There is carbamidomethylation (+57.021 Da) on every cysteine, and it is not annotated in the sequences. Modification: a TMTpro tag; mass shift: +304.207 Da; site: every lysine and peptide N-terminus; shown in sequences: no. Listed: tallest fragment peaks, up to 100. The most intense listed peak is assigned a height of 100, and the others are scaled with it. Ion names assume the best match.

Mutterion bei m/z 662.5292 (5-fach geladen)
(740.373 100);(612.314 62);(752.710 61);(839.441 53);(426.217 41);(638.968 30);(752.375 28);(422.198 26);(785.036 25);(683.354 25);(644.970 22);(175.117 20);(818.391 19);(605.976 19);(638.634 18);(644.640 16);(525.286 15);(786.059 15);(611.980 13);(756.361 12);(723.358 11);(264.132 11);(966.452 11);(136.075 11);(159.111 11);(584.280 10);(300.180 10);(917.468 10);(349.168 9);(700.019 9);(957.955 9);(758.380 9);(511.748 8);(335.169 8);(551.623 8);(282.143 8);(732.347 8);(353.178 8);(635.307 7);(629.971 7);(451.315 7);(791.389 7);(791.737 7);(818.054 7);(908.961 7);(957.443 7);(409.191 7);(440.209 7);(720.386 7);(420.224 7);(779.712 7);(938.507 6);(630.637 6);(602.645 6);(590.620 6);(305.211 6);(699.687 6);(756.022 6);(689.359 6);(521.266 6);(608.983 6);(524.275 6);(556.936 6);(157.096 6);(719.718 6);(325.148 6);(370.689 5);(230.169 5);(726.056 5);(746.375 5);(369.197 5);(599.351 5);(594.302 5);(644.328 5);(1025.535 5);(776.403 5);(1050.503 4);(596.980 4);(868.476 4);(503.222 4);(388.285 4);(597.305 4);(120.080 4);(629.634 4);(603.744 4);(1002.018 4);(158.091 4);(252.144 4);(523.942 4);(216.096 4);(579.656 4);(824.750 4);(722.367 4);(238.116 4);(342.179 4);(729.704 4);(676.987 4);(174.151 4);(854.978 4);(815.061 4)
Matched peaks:
- y1 +R, 175.117
- y3 +GH, 369.197
- y4 +G, 426.217
- y5 +V, 525.286
- y6 +S, 612.314
- y7 +A, 683.354
- y7^2, 342.179
- y8 +G, 740.373
- y8^2, 370.689
- y9 +V, 839.441
- y9^2, 420.224
- y10 +V, 938.507
- y11 +S, 1025.535
- y15^2, 689.359
- b5^2, 503.222
- b10^2, 966.452
- b10^3, 644.640
- b11^3 +P, 676.987
- y1-NH3, 158.091
- y4-NH3, 409.191
- y6-H2O, 594.302
- y8-H2O, 722.367
- b3-H3PO4^2, 349.168
- b6-H3PO4^2, 511.748
- b10-H3PO4^2, 917.468
- b10-H2O^2, 957.443
- internal VG, 157.096
- internal GAS, 216.096
- internal PPS-H2O, 264.132
- internal PPS, 282.143
- internal PPSA, 353.178
- internal PPSAS, 440.209
- immonium Y, 136.075
- whole tag, 305.211
- b10^3+i, 644.970
Peptide call: S(ph)RS(ph)PLDKDTYPPSASVVGASVGGHR
Estimated probability: 0.98
Runners-up: nothing close
Molecular formula: C124[13C]14H226N36[15N]4O49P2 | Bond coverage: 13 of 24 | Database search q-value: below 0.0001 | Source protein: RNA-binding protein 15 (RBM15, Q96T37) | Location: 257-281 | Taxon: Homo sapiens | Precursor neutral mass: 3307.610 Da | Order taken from the database: S1-L5, D6-Y10, P12-A14, G23-H24

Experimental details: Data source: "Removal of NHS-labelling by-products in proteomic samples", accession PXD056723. Species in the dataset: Homo sapiens and Bos taurus. Digestion: trypsin. The fragmentation method was HCD, and the measurements were made on Orbitrap Ascend.